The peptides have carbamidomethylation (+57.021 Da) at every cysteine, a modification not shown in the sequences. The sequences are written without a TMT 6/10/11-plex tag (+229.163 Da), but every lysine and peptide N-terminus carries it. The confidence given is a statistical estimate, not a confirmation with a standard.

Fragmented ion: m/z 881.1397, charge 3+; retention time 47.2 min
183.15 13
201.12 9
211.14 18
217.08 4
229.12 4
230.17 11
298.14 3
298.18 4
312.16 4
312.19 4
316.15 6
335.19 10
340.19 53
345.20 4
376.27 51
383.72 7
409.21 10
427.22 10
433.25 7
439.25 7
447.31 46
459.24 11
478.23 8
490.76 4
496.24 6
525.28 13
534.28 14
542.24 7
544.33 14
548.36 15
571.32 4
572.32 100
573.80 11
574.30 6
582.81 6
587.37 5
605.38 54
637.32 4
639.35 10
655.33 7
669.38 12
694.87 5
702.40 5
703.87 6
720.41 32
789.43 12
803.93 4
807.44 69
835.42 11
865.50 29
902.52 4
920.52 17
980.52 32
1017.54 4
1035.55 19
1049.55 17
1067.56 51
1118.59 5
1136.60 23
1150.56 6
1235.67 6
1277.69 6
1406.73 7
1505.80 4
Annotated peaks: 376.27 (y1); 447.31 (y2); 548.36 (y3); 605.38 (y4); 720.41 (y5); 807.44 (y6); 920.52 (y7); 1035.55 (y8); 1136.60 (y9); 1235.67 (y10); 345.20 (b1); 459.24 (b2); 572.32 (b3); 669.38 (b4); 865.50 (b6); 980.52 (b7); 1067.56 (b8); 1277.69 (b10); 1406.73 (b11); 1505.80 (b12); 587.37 (y4-H2O); 702.40 (y5-H2O); 789.43 (y6-H2O); 902.52 (y7-H2O); 1017.54 (y8-H2O); 1118.59 (y9-H2O); 1049.55 (b8-H2O); 544.33 (a3); 183.15 (LP-CO internal); 201.12 (VT internal); 211.14 (LP internal); 217.08 (TD internal); 229.12 (EV internal); 298.14 (VTD-H2O internal); 298.18 (SPL internal); 312.16 (PVD internal); 316.15 (VTD internal); 340.19 (PLE internal); 409.21 (PPVD internal); 427.22 (SPLE internal); 439.25 (PLEV internal); 496.24 (PPVDS internal); 655.33 (PLEVTD internal); 230.17 (tag ion)
Candidate sequences:
1. DNLPPVDSPLEVTDISDGTAK (confident, 99%)
Modifications: only the fixed ones
Precursor error: +2.8 ppm
Bond coverage: 18 of 20
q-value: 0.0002
Source protein: aminomethyltransferase (gcvT, A0A6P1ZJM9)
Taxon: Oceanidesulfovibrio marinus
Neutral mass: 2640.397 Da
Order not shown by the fragments: P5-V6, P9-L10

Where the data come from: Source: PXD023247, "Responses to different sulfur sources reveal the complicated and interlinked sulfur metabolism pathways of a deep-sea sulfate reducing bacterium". The sample derives from Oceanidesulfovibrio marinus. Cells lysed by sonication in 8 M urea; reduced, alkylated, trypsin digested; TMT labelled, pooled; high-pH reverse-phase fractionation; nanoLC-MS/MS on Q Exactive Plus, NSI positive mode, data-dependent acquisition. Sample details: run type: fraction series; strain: CS1; material: cells. Proteolysis was carried out with trypsin. For these measurements the instrument was Q Exactive Plus and fragmentation was done by HCD.